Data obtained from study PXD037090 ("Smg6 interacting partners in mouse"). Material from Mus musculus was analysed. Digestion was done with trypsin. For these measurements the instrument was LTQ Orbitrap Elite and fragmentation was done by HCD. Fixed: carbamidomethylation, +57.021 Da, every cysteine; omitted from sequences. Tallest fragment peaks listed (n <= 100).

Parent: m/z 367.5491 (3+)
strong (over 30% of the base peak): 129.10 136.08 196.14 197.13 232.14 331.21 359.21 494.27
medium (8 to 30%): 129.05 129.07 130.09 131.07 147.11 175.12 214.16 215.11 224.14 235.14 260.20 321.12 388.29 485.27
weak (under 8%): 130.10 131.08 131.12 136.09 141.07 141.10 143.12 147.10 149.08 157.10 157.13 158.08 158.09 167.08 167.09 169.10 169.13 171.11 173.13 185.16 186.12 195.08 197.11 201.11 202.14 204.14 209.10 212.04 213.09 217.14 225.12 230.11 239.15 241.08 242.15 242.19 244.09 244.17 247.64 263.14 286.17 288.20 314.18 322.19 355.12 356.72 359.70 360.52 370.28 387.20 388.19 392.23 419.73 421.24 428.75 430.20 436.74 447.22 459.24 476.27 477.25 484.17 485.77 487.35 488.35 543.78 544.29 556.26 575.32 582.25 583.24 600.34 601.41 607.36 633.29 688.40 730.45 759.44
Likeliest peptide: IQEENVKLK
Probability correct: 0.99
Modified residues: none
Molecular formula: C48H85N13O16
Error: +1.6 ppm
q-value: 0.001
Observed mass: 1099.625 Da
Explained peaks:
mz,ion
129.10,y(1)-H2O
130.09,y(1)-NH3
147.11,y(1)
214.16,a(2)
224.14,b(2)-H2O
225.12,b(2)-NH3
242.15,b(2)
242.19,y(2)-H2O
260.20,y(2)
356.72,y(6)-H2O++
370.28,y(3)-H2O
388.29,y(3)
421.24,y(7)-H2O++
485.27,y(8)-H2O++
485.77,y(8)-NH3++
487.35,y(4)
494.27,y(8)++
601.41,y(5)
730.45,y(6)